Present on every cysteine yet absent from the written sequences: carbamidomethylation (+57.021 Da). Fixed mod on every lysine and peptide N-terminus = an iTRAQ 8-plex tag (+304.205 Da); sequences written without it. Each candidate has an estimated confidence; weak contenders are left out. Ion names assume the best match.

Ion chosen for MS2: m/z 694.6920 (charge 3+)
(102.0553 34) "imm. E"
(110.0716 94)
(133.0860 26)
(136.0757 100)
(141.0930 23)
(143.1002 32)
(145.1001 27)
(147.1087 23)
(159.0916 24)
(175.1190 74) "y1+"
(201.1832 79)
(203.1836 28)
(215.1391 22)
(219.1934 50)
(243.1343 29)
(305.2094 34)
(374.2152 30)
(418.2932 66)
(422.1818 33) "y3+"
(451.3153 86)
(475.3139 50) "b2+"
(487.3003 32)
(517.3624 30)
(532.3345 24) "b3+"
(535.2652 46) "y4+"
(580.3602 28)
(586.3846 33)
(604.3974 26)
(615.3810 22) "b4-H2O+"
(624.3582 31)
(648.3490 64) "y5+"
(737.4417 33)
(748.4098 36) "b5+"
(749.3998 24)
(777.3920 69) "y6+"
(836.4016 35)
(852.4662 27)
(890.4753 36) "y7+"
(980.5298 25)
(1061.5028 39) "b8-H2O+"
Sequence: GLGTDEDSLIEIICSR
Probability: 0.99
PTMs: only the fixed ones; Elemental formula: C80[13C]7H148N23[15N]O32S; Calculated mass: 2081.0617 Da; Error: -3.6 ppm; Bond coverage: 9 of 15; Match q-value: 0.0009; Residues the ladder does not order: G1-L2, T4-D5, E6-L9, C14-S15
Apparently also in the isolation window: LVSLASEVQDLHLAQR [z=3] - y3+ 374.2152 | y4+ 487.3003 | b2+ 517.3624 | b3+ 604.3974 | y5+ 624.3582 | y6+ 737.4417 | y7+ 852.4662 | y8+ 980.5298

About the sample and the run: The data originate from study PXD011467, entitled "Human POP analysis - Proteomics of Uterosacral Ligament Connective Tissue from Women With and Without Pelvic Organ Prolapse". Sample: Homo sapiens. Recorded for this sample: material: uterosacral ligament connective tissue. The digestion used trypsin. The instrument was Q Exactive.